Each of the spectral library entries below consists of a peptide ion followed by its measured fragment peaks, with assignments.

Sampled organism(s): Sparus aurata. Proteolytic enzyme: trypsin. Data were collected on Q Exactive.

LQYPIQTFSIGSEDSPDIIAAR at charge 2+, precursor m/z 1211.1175
m/z 170.4198: 8
m/z 175.1188: 13 "y1"
m/z 183.1489: 20 "int PI-CO"
m/z 187.8146: 10
m/z 196.9972: 8
m/z 211.1440: 13 "int PI"
m/z 217.0066: 10
m/z 223.0956: 10
m/z 242.1499: 52 "b2"
m/z 246.3110: 9
m/z 262.8979: 10
m/z 265.9799: 9
m/z 292.3654: 8
m/z 317.1921: 22 "y3"
m/z 339.2018: 35 "int PIQ"
m/z 405.2124: 11 "b3"
m/z 440.2477: 13 "int PIQT"
m/z 496.2241: 11
m/z 502.2646: 14 "b4"
m/z 543.3590: 19 "y5"
m/z 587.3165: 11 "int PIQTF"
m/z 656.3383: 14
m/z 678.3623: 10
m/z 755.4376: 12 "y7"
m/z 786.2003: 13
m/z 842.4704: 36 "y8"
m/z 913.5513: 10
m/z 1086.5435: 11 "y10"
m/z 1091.0491: 18
m/z 1173.5696: 17 "y11"
m/z 1174.5829: 19 "y11 isotope"
m/z 1230.5920: 100 "y12"
m/z 1343.6703: 22 "y13"
m/z 1387.8494: 10
m/z 1397.4515: 13
m/z 1430.7056: 46 "y14"
m/z 1577.7771: 38 "y15"
m/z 1678.8163: 48 "y16"
m/z 1806.8846: 19 "y17"
m/z 1807.8605: 17
m/z 1983.8574: 11
m/z 2017.0138: 27 "y19"
Match probability: 0.99